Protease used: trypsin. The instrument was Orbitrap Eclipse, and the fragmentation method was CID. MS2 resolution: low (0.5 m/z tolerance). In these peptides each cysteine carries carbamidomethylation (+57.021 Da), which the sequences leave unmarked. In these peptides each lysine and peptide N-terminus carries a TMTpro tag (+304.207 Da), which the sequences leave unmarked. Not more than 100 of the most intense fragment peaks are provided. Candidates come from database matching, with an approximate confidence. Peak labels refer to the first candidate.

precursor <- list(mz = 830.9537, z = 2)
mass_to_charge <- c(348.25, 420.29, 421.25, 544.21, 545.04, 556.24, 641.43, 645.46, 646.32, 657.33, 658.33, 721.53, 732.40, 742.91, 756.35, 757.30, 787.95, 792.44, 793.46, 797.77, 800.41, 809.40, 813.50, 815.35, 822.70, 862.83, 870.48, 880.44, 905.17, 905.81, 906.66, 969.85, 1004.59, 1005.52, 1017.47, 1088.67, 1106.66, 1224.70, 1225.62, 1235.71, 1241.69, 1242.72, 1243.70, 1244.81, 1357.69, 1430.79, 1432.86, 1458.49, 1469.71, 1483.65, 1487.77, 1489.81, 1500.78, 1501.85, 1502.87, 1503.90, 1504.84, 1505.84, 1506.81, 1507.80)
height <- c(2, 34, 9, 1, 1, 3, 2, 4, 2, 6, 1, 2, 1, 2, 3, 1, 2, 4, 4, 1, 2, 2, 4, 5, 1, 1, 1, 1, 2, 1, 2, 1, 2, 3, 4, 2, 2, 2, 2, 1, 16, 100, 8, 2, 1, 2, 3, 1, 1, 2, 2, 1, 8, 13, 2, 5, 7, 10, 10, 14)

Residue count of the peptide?
Residues: 11.

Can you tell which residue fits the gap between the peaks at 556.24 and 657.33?
Delta = 101.09; match: threonine (T) (residue mass 101.05).

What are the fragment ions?
556.24 y4+ | 657.33 y5+ +T | 756.35 y6+ +V | 1241.69 y10+ | 420.29 b1+ +D | 645.46 b3+ +PQ | 792.44 b4+ +F | 1004.59 b6+ +LV | 421.25 b1+ M+1 | 646.32 b3+ M+1 | 658.33 y5+ M+1 | 757.30 y6+ M+1

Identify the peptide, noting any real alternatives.
DPQFLVTFFSR
Certainty: confident

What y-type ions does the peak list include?
y4, y5, y6 and y10.